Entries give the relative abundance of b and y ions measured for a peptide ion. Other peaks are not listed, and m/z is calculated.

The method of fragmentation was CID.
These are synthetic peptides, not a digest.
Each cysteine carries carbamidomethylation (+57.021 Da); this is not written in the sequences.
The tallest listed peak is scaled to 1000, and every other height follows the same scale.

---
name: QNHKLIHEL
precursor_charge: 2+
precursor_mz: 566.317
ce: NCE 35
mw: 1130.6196
mzs: [243.109, 261.145, 380.168, 398.203, 436.248, 445.266, 500.770, 502.288, 508.263, 511.287, 621.347, 624.372, 734.431, 752.466, 871.490, 889.525]
intensities: [340, 80, 200, 1000, 300, 580, 840, 160, 120, 300, 80, 620, 340, 300, 180, 320]
assignment: ["b2", "y2", "b3", "y3", "b7++", "y7++", "b8++", "y8++", "b4", "y4", "b5", "y5", "b6", "y6", "b7", "y7"]

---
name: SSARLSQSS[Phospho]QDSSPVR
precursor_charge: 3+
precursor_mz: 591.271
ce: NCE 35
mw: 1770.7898
mzs: [175.071, 186.124, 201.608, 274.187, 301.666, 365.696, 371.240, 394.698, 402.210, 409.212, 458.272, 478.198, 492.711, 515.294, 521.714, 545.304, 556.740, 585.743, 602.326, 614.254, 629.259, 657.770, 660.331, 685.801, 701.286, 730.384, 749.812, 763.852, 788.390, 799.370, 817.416, 842.886, 955.388, 984.415, 1042.420, 1401.564]
intensities: [60, 10, 30, 60, 70, 270, 690, 160, 240, 230, 680, 220, 50, 290, 670, 1000, 810, 50, 210, 870, 280, 400, 870, 220, 170, 990, 20, 160, 170, 450, 160, 10, 70, 20, 60, 10]
assignment: ["b2", "y3++", "b4++", "y2", "b6++", "b7++", "y3", "y7++", "b4", "b8++", "y4", "y8++", "b9++", "b5", "y9++", "y5", "b10++", "y10++", "b6", "b11++", "y11++", "b12++", "y6", "y12++", "b13++", "b7", "b14++", "y13++", "y7", "y14++", "b8", "y15++", "y8", "b9", "y9", "b13"]

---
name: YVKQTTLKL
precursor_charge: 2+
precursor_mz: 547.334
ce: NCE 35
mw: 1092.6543
mzs: [260.197, 263.139, 288.192, 361.198, 373.281, 391.234, 416.269, 465.803, 474.329, 481.787, 519.293, 575.376, 620.340, 703.435, 721.388, 831.530, 834.472, 962.567]
intensities: [323, 323, 59, 88, 88, 118, 794, 353, 529, 471, 647, 235, 59, 618, 206, 1000, 912, 59]
assignment: ["y2", "b2", "y5++", "b6++", "y3", "b3", "y7++", "y8++", "y4", "b8++", "b4", "y5", "b5", "y6", "b6", "y7", "b7", "b8"]

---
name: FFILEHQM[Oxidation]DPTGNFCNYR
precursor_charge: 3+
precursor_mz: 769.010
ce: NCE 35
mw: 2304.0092
mzs: [295.144, 338.182, 380.166, 394.211, 408.228, 437.187, 452.225, 458.240, 465.698, 521.312, 531.758, 564.748, 589.271, 612.256, 622.262, 637.797, 650.355, 688.321, 695.779, 716.832, 759.324, 773.853, 787.414, 828.338, 847.388, 873.367, 892.859, 915.472, 927.403, 930.389, 949.401, 984.424, 1005.943, 1031.436, 1062.508, 1065.956, 1079.478, 1128.489, 1177.535, 1243.516, 1274.587, 1375.635, 1390.551]
intensities: [160, 30, 20, 20, 130, 50, 90, 30, 30, 60, 40, 560, 260, 290, 210, 170, 30, 180, 60, 130, 700, 10, 30, 130, 180, 220, 180, 50, 40, 320, 480, 100, 1000, 80, 120, 40, 130, 240, 410, 60, 10, 30, 30]
assignment: ["b2", "y2", "y5++", "b6++", "b3", "y6++", "y3", "b7++", "y7++", "b4", "b8++", "y9++", "b9++", "y4", "y10++", "b10++", "b5", "b11++", "y11++", "b12++", "y5", "b13++", "b6", "y13++", "b14++", "y6", "y14++", "b7", "b15++", "y7", "y15++", "b16++", "y16++", "y8", "b8", "b17++", "y17++", "y9", "b9", "y10", "b10", "b11", "y11"]

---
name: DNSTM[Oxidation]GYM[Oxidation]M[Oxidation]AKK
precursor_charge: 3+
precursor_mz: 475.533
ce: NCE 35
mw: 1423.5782
mzs: [230.077, 317.109, 402.193, 430.704, 504.222, 554.745, 598.261, 639.744, 655.283]
intensities: [114, 13, 13, 139, 190, 279, 1000, 13, 25]
assignment: ["b2", "b3", "y6++", "y7++", "y8++", "y9++", "y10++", "b11++", "y11++"]